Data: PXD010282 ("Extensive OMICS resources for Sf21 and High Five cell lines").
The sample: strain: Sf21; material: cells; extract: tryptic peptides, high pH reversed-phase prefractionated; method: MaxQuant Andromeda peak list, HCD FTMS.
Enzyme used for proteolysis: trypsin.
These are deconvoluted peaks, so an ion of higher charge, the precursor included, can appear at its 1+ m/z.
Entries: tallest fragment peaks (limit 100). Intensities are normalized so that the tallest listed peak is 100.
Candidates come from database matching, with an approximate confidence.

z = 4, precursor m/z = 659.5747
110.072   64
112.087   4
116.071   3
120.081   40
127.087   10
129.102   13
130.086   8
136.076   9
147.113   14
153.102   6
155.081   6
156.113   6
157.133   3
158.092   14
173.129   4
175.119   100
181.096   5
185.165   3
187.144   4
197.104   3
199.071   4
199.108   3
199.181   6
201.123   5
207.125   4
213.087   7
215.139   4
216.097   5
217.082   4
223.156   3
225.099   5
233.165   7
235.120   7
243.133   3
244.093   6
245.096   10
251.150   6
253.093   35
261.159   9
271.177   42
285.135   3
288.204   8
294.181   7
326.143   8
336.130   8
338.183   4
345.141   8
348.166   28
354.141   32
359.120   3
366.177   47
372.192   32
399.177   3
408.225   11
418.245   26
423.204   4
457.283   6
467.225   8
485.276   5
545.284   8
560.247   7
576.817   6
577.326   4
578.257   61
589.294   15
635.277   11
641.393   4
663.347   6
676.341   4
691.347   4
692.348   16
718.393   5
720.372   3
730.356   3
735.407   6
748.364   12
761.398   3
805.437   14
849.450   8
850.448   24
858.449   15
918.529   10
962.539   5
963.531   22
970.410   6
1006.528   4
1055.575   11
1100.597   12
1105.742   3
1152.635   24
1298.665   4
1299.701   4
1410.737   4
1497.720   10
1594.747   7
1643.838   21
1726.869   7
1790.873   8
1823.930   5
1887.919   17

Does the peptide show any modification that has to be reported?
Yes. To be listed: oxidation on M9.

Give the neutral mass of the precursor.
Using (m/z − 1.00728) × 4, the mass is 2634.270 Da.

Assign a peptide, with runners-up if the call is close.
HDIPDIGPM(+15.99)SEQFPHLIFHNFK
Est. probability: 0.99

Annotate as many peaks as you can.
imm. H 110.072, b5 578.257, b3 366.177, imm. F 120.081, b2 253.093, b3-H2O 348.166, y9 1152.635, y13 1643.838, y15 1887.919, y5 692.348, y6 805.437, y1 147.113, y1-H2O 129.102, b7 748.364, y3 408.225, y8 1055.575, y7 918.529, int(PM(+15.99)) 245.096, int(GP-CO) 127.087, int(IF) 261.159, y4 545.284, y14 1790.873, int(SEQ) 345.141, y1-NH3 130.086, y2 294.181, int(PD) 213.087, int(IF-CO) 233.165, y14-CH4SO 1726.869, int(PH) 235.120, b5-H2O 560.247, int(GP) 155.081, y9++ 576.817, int(HL) 251.150, a6 663.347, y15-CH4SO 1823.930, a2 225.099, b6 691.347, y11-NH3 1410.737, int(PH-CO) 207.125, int(SE) 217.082, int(SE-H2O) 199.071, a3 338.183, y10 1299.701, b7-H2O 730.356, a7 720.372, int(FHN) 399.177, int(FH) 285.135, int(HL-CO) 223.156

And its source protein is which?
SFRICE_018358 (SFRICE_018358, A0A2H1VW47, Spodoptera frugiperda), residues 183 to 204 (shared; other genes: 2).